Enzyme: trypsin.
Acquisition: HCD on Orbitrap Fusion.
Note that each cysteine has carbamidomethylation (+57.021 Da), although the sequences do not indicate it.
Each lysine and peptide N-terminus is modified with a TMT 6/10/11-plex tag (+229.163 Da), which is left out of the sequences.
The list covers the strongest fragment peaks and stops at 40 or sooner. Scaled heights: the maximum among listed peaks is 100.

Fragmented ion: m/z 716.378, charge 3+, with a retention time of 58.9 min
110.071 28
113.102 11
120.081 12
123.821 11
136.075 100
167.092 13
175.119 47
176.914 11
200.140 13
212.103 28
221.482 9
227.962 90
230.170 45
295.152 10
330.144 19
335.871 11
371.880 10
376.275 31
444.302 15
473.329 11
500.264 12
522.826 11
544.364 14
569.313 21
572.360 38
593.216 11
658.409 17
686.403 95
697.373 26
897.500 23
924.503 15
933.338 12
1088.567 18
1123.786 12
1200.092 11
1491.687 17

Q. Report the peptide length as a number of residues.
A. Number of residues: 16.

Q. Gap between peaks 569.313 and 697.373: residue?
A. A difference of 128.060 is observed; it matches glutamine (Q), residue mass 128.059.

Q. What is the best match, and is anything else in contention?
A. LTQNPNYYNLQGVTHR
Probability: 0.99

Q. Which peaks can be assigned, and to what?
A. immonium Y (136.075); b4 (686.403); y1 (175.119); whole tag (230.170); b3 (572.360); immonium H (110.071); int(NP) (212.103); y6 (697.373); b6 (897.500); y5 (569.313); a4 (658.409); y8 (924.503); b2 (444.302); a3 (544.364); y2-NH3 (295.152)

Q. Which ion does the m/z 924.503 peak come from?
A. Ion y8 is the peak at m/z 924.503: the last 8 residues (NLQGVTHR), charge 1+.

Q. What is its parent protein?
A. U5 small nuclear ribonucleoprotein 200 kDa helicase (Brr2, Q9VUV9), residues 1763 to 1778.

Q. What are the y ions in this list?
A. y1, y5, y6 and y8.

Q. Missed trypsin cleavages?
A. No, none.